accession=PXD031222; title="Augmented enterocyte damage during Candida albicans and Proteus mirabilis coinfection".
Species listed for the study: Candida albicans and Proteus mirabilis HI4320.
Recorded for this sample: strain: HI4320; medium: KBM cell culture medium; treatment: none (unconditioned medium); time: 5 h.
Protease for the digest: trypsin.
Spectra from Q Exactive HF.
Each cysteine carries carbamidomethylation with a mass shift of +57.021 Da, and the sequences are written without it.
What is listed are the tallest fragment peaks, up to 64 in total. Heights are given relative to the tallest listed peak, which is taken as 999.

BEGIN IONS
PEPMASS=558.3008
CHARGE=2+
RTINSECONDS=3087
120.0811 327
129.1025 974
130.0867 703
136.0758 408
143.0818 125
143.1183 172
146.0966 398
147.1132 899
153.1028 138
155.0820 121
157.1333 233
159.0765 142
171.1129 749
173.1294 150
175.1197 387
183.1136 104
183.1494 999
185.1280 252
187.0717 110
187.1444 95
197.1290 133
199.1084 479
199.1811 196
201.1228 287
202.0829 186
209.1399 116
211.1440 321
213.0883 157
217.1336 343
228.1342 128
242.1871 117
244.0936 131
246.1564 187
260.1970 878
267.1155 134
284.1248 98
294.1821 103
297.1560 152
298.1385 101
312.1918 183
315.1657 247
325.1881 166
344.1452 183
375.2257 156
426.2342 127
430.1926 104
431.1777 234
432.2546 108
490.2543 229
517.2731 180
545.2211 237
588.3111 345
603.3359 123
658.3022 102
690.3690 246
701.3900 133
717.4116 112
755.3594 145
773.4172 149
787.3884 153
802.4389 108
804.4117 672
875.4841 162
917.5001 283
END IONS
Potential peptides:
* TPINSLDDIK	firm
Chemical formula: C48H82N12O18
Theoretical neutral mass: 1114.5870 Da
Precursor mass error: +0.0 ppm
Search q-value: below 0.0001
Taxon: Proteus mirabilis
Neutral mass: 1114.587 Da
Residues whose order the peaks leave open: T1-P2
Peak identities: 147.11 y1, 260.20 y2, 375.23 y3, 490.25 y4, 603.34 y5, 690.37 y6, 804.41 y7, 917.50 y8, 199.11 b2, 312.19 b3, 426.23 b4, 129.10 y1-18, 130.09 y1-17, 242.19 y2-18, 787.39 y7-17, 294.18 b3-18, 171.11 a2, 297.16 int. INS-18, 315.17 int. INS, 325.19 int. PIN, 344.15 int. LDD, 430.19 int. NSLD, 431.18 int. SLDD